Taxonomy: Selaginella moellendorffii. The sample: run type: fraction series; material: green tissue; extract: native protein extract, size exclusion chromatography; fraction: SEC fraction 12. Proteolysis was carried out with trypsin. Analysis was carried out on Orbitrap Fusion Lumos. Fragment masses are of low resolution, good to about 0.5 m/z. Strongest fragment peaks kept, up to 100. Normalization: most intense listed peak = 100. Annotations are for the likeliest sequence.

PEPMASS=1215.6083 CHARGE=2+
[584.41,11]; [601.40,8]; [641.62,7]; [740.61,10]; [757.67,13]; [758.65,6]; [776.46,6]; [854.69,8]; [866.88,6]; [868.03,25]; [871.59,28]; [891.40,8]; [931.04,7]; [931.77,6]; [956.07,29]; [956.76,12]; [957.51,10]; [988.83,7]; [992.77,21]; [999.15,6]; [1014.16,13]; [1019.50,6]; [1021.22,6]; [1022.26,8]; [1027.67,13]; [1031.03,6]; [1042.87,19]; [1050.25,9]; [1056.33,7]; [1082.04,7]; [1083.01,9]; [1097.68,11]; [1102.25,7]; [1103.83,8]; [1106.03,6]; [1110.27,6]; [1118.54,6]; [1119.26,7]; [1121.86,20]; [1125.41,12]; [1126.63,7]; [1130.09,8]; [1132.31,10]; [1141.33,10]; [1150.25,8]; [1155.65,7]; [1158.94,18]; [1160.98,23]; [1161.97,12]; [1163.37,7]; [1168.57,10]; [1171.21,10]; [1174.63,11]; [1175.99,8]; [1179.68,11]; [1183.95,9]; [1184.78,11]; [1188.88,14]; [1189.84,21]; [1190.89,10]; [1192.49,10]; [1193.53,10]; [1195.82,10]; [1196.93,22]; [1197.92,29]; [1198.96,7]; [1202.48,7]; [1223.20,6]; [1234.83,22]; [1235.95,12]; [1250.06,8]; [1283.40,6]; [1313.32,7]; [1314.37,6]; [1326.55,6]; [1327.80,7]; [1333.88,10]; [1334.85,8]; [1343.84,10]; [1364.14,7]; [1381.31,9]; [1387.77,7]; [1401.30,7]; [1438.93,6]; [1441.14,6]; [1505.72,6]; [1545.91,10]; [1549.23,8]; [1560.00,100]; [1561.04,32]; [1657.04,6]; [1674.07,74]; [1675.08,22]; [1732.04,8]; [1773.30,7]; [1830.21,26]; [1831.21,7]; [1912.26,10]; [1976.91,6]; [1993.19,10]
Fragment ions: y13 1560.00, y14 1674.07, y13 isotope 1561.04, b8 871.59, y16 1830.21, b11 1196.93, y14 isotope 1675.08, y10 1234.83, y8 992.77, y9 1121.86, y20²⁺ 1158.94, b7 757.67, y10 isotope 1235.95, b10 1097.68, b7-NH3 740.61, y11 1333.88, y17 1993.19, b8-NH3 854.69, y9-H2O 1103.83, y11 isotope 1334.85, b6-NH3 641.62, y16 isotope 1831.21, b13 1438.93, y14-NH3 1657.04, y19²⁺ 1110.27
Peptide: NPLLYGVNPEVLETDETLEER
Certainty: high, 99%
Molecular formula: C106H168N26O39
Calculated mass: 2429.1962 Da
Precursor error: +2.4 ppm
Explained intensity: 42%
Bonds covered: 10 of 20
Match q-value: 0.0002
Observed mass: 2429.202 Da
Residues the ladder does not order: G6-V7, P9-E10, T14-R21